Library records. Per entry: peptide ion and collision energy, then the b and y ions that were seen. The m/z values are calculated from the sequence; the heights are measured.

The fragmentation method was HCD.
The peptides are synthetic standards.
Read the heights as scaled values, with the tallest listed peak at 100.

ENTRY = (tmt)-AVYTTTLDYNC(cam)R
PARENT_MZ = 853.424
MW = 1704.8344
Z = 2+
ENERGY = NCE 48
peak_mz,RelativeIntensity,Annotation
175.119,26.0,y1
301.207,100.0,b1
335.150,11.0,y2
400.276,50.0,b2
449.193,6.0,y3
563.339,25.0,b3
612.256,30.0,y4
664.387,10.0,b4
727.283,1.0,y5
765.434,5.0,b5
866.482,2.0,b6
1042.462,1.0,y8
1094.593,1.0,b8

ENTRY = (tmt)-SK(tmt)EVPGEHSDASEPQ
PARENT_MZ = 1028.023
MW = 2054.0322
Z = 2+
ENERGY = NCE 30
peak_mz,RelativeIntensity,Annotation
147.076,5.0,y1
244.129,32.0,y2
593.348,3.0,b7^2+
661.877,10.0,b8^2+
674.460,2.0,b2
705.393,8.0,b9^2+
733.300,1.0,y7
762.907,38.0,b10^2+
798.425,25.0,b11^2+
803.503,11.0,b3
841.941,19.0,b12^2+
870.359,4.0,y8
902.571,29.0,b4
906.462,100.0,b13^2+
954.989,7.0,b14^2+
1056.645,2.0,b6
1153.476,11.0,y11
1185.688,10.0,b7
1252.544,1.0,y12
1322.747,4.0,b8
1524.806,2.0,b10
1811.918,3.0,b13

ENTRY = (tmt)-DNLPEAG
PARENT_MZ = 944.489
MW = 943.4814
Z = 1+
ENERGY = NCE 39
peak_mz,RelativeIntensity,Annotation
345.197,56.0,b1
373.172,5.0,y4
459.240,100.0,b2
572.324,18.0,b3
669.377,2.0,b4
798.419,3.0,b5

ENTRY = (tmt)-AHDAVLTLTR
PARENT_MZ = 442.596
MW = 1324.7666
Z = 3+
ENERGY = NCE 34
peak_mz,RelativeIntensity,Annotation
175.119,8.0,y1
219.637,26.0,b2^2+
276.167,4.0,y2
277.150,100.0,b3^2+
301.207,6.0,b1
312.669,69.0,b4^2+
362.203,6.0,b5^2+
389.251,9.0,y3
438.266,8.0,b2
490.298,30.0,y4
553.293,12.0,b3
603.382,28.0,y5
624.330,14.0,b4
702.451,7.0,y6
723.399,5.0,b5
773.488,3.0,y7

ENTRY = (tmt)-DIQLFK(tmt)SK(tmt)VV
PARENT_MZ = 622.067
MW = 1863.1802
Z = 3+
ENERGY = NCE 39
peak_mz,RelativeIntensity,Annotation
118.086,1.0,y1
345.197,100.0,b1
458.281,33.0,b2
509.855,10.0,y5^2+
574.413,12.0,y3
583.389,23.0,y6^2+
586.340,48.0,b3
602.379,16.0,b6^2+
639.931,10.0,y7^2+
645.895,7.0,b7^2+
661.445,26.0,y4
699.424,24.0,b4
703.960,12.0,y8^2+
760.502,19.0,y9^2+
1018.703,5.0,y5
1165.771,4.0,y6
1278.855,3.0,y7

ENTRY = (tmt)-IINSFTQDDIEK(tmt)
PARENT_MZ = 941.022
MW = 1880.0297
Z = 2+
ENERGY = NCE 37
peak_mz,RelativeIntensity,Annotation
343.254,100.0,b1
376.276,62.0,y1
456.338,47.0,b2
505.318,35.0,y2
570.381,36.0,b3
618.402,55.0,y3
657.413,29.0,b4
733.429,38.0,y4
804.482,18.0,b5
848.456,17.0,y5
905.529,11.0,b6
976.515,11.0,y6
1033.588,6.0,b7
1077.562,18.0,y7
1148.615,14.0,b8
1224.631,9.0,y8
1263.642,25.0,b9
1311.663,10.0,y9
1376.726,5.0,b10
1425.706,14.0,y10
1505.769,6.0,b11
1538.790,13.0,y11

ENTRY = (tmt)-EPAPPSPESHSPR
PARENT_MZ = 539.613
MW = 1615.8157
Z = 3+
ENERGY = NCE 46
peak_mz,RelativeIntensity,Annotation
175.119,13.0,y1
248.635,2.0,y4^2+
272.172,9.0,y2
359.213,46.0,b1
405.199,5.0,y7^2+
456.266,38.0,b2
496.263,6.0,y4
527.303,100.0,b3
583.295,18.0,y5
712.337,7.0,y6
809.390,15.0,y7
896.422,5.0,y8
993.475,9.0,y9

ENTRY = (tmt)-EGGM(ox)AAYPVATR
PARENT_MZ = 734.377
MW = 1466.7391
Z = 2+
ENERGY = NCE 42
peak_mz,RelativeIntensity,Annotation
175.119,100.0,y1
276.167,15.7,y2
347.204,16.9,y3
359.213,49.4,b1
416.234,15.7,b2
446.272,10.1,y4
473.256,28.1,b3
543.325,44.9,y5
620.291,10.1,b4
691.328,13.5,b5
706.388,15.7,y6
762.365,20.2,b6
777.425,18.0,y7
848.462,41.6,y8
925.429,10.1,b7

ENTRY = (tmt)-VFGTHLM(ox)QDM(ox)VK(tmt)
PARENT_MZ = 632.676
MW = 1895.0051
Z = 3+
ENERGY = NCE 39
peak_mz,RelativeIntensity,Annotation
329.239,18.0,b1
376.276,60.0,y1
386.221,100.0,b5^2+
433.236,1.0,y5^2+
442.763,30.0,b6^2+
475.344,27.0,y2
476.307,7.0,b2
516.281,19.0,b7^2+
533.328,19.0,b3
580.310,4.0,b8^2+
622.380,11.0,y3
634.376,90.0,b4
637.824,11.0,b9^2+
737.406,7.0,y4
771.435,34.0,b5
865.465,4.0,y5
884.519,29.0,b6
1012.500,1.0,y6

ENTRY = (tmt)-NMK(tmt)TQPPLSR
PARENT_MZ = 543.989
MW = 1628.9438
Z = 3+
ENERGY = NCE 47
peak_mz,RelativeIntensity,Annotation
175.119,100.0,y1
262.151,15.0,y2
344.213,68.0,b1
375.235,5.0,y3
416.759,50.0,b3^2+
467.283,47.0,b4^2+
472.288,27.0,y4
475.254,22.0,b2
531.312,92.0,b5^2+
569.341,67.0,y5
578.356,6.0,y8^2+
579.839,4.0,b6^2+
643.876,4.0,y9^2+
697.399,5.0,y6
728.423,5.0,b9^2+
798.447,16.0,y7

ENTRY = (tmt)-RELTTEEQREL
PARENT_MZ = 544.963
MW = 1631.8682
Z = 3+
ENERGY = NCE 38
peak_mz,RelativeIntensity,Annotation
132.102,2.0,y1
193.639,2.0,b1^2+
258.161,3.0,b2^2+
314.703,1.0,b3^2+
365.226,1.0,b4^2+
415.750,1.0,b5^2+
480.272,5.0,b6^2+
545.304,100.0,y4
608.822,3.0,b8^2+
674.347,5.0,y5
803.389,4.0,y6
904.437,4.0,y7

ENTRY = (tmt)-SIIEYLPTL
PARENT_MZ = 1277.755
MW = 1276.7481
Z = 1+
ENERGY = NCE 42
peak_mz,RelativeIntensity,Annotation
233.150,4.0,y2
317.202,100.0,b1
330.202,3.0,y3
430.286,98.0,b2
543.370,60.0,b3
672.413,80.0,b4
835.476,7.0,b5